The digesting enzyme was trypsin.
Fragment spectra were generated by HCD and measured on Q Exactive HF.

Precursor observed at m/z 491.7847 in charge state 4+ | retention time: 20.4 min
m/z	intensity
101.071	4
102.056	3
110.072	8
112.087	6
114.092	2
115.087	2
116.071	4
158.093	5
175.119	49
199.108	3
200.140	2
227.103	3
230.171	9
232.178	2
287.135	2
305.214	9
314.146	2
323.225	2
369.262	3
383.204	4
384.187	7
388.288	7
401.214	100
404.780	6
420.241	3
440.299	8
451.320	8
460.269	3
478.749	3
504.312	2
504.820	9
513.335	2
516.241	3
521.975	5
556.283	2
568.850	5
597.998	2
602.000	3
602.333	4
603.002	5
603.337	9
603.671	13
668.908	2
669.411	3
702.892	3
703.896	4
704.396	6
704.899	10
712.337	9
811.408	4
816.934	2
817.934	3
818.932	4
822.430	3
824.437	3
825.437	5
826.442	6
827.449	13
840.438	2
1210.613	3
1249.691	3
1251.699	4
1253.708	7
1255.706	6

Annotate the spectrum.
| m/z | ion |
|---|---|
| 101.071 | Q immonium |
| 102.056 | E immonium |
| 112.087 | R-NH3 immonium |
| 158.093 | y1-NH3 |
| 175.119 | y1 |
| 199.108 | int(PE-CO) |
| 227.103 | int(PE) |
| 287.135 | y2-NH3 |
| 305.214 | cleaved tag |
| 369.262 | b1^2+ |
| 383.204 | y3-H2O |
| 384.187 | y3-NH3 |
| 401.214 | y3 |
| 404.780 | b2^2+ |
| 440.299 | b3^2+ |
| 478.749 | y8^2+ |
| 504.820 | b4^2+ |
| 516.241 | y4 |
| 521.975 | b9^3+ |
| 568.850 | b5^2+ |
| 712.337 | y6-NH3 |
| 811.408 | y7-NH3 |

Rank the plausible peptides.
{"[+304.2071]-K[+304.2071]AAEQVGRDPER": "99%"}

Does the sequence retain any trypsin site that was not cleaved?
No cut occurred after K1 and R8, so the count is 2.